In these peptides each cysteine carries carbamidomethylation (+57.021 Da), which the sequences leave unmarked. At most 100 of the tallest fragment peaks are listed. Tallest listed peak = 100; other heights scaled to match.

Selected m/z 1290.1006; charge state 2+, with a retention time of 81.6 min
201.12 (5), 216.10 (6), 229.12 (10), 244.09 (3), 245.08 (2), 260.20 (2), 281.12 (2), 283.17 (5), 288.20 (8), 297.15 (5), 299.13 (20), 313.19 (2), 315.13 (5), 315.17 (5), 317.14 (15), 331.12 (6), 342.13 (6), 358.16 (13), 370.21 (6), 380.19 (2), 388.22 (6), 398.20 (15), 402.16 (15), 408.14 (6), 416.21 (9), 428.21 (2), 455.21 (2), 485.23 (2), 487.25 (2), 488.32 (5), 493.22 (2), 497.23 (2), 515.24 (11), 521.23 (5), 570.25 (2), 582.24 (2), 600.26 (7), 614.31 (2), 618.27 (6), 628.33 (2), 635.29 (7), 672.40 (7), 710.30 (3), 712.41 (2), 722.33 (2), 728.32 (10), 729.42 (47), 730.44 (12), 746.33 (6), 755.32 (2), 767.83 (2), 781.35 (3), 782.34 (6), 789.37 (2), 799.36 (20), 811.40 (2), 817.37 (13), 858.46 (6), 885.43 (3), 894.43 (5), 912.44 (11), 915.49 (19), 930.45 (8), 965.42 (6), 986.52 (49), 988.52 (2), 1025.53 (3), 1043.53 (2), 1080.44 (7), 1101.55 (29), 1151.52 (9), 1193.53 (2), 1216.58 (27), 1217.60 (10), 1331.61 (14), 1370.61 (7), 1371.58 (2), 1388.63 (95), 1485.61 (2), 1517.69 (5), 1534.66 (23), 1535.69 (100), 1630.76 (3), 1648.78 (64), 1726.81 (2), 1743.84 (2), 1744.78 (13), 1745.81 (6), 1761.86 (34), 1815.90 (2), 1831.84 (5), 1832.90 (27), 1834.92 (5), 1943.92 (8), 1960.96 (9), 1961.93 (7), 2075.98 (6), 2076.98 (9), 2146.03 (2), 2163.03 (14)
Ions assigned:
internal TV	201.12
b3	216.10
internal DQ	244.09
y2	288.20
b4-H2O	299.13
internal QAL	313.19
internal DQA	315.13
internal GGTV	315.17
b4	317.14
internal SDQ	331.12
a5	388.22
b5-H2O	398.20
internal SDQA	402.16
b5	416.21
internal DQAL	428.21
b6-H2O	485.23
y4	488.32
b7-H2O	600.26
b7	618.27
y6	672.40
b8-H2O	728.32
y7	729.42
b8	746.33
a9	789.37
b9-H2O	799.36
b9	817.37
y8	858.46
b10-H2O	912.44
y9	915.49
b10	930.45
y10	986.52
b11-H2O	1025.53
b11	1043.53
y11	1101.55
y12	1216.58
y13	1331.61
y14-H2O	1370.61
y14	1388.63
y15-H2O	1517.69
y15	1535.69
y16-H2O	1630.76
y16	1648.78
y17-H2O	1743.84
y17	1761.86
y18	1832.90
y19-NH3	1943.92
y19	1960.96
y20	2075.98
y20 13C	2076.98
y21	2163.03
Proposed peptide: TGGTVSDQALLFGDDDAGEGPSSLIR picked at isotope +1
Chance of being right: 90%
Chemical formula: C108H172N30O43; Theoretical neutral mass: 2577.2195 Da; Backbone bonds with an ion: 20 of 25; Source protein: ATP-dependent RNA helicase DDX24 (DDX24, Q9GZR7); Location: 321-346; Protein's organism: Homo sapiens; Measured neutral mass: 2578.187 Da (M+1 peak); Order not shown by the fragments: T1-G3, P21-S22, S23-L24, I25-R26

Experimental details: Derived from Homo sapiens. Experimental condition: clinical group: rheumatoid arthritis; material: CD4+ T cells; treatment: tocilizumab; time: 4 months; method: LC-MS/MS Q Exactive. The enzyme used for digestion was trypsin. Fragmentation used: HCD.